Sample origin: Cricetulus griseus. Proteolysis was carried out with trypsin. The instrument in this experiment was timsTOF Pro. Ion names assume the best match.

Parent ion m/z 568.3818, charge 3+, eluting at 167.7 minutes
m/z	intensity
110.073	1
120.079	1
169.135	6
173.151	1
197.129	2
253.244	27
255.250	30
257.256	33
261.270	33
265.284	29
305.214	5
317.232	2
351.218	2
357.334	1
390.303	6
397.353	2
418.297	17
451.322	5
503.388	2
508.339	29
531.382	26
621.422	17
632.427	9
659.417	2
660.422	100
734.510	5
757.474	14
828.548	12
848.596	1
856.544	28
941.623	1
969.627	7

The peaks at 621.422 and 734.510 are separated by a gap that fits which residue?
Between the peaks lies a gap of 113.088, matching leucine or isoleucine (L/I), for which the residue mass is 113.084.

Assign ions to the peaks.
451.322 y1+ +K[TMTpro], 508.339 y2+ +G, 621.422 y3+ +L, 734.510 y4+ +L, 418.297 b1+ +[TMTpro]-L, 531.382 b2+ +L, 660.422 b3+ +E, 757.474 b4+ +P, 856.544 b5+ +V, 969.627 b6+ +L, 390.303 a1+, 503.388 a2+, 632.427 a3+, 828.548 a5+, 197.129 internal PV, 305.214 tag ion

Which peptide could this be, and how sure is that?
[TMTpro]-LLEPVLLLGK[TMTpro]
Confidence in the match: very high

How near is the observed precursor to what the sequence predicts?
Calculation gives m/z 568.3824, hence an error of -1.1 ppm.

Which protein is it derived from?
Small ribosomal subunit protein uS9 (I79_018893, G3I5Y2), residues 42 to 51 (shared; other genes: 4).

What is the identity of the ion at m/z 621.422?
m/z 621.422: y3+, the last 3 residues (LGK), charge 1+.

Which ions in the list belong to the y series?
y1, y2, y3 and y4.